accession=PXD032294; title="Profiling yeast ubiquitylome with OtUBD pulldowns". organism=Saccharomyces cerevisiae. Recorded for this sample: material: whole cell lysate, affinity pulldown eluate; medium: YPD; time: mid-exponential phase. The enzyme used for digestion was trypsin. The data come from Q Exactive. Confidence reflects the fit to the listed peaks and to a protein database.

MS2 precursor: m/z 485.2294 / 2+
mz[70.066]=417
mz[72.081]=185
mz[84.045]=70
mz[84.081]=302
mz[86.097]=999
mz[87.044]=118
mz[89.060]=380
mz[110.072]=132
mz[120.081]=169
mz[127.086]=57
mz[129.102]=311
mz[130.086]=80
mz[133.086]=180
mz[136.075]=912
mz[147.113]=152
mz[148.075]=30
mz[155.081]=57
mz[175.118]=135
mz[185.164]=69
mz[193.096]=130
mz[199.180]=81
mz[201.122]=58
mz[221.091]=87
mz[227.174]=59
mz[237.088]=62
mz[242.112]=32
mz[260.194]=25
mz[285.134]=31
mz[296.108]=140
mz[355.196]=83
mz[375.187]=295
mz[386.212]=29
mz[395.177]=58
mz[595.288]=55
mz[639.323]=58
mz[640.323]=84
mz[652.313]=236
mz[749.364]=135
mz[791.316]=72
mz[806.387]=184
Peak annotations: 147.113: y1 +K, 296.108: y2 +C(mmts), 395.177: y3 +V, 595.288: y5 +SL, 652.313: y6 +G, 749.364: y7 +P, 375.187: y7(2+), 806.387: y8 +G, 221.091: b2 +YG, 129.102: y1-H2O, 130.086: y1-NH3, 193.096: a2, 127.086: internal GP-CO, 155.081: internal GP, 201.122: internal SL, 242.112: internal PGS, 355.196: internal PGSL, 70.066: P immonium, 72.081: V immonium, 84.081: K-NH3 immonium, 86.097: L/I immonium, 136.075: Y immonium
Match: YGPGSLVC(mmts)K
Chance of being right: 99%
Modifications: methylthio (MMTS) blocking on C8; Molecular formula: C42H68N10O12S2; Calculated mass: 968.4460 Da; Error: -1.8 ppm; Backbone bonds with an ion: 7 of 8; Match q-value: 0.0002; Protein: Essential for maintenance of the cell wall protein 1 (EMW1, P42842); Residues: 859-867; Species: Saccharomyces cerevisiae; Neutral mass: 968.444 Da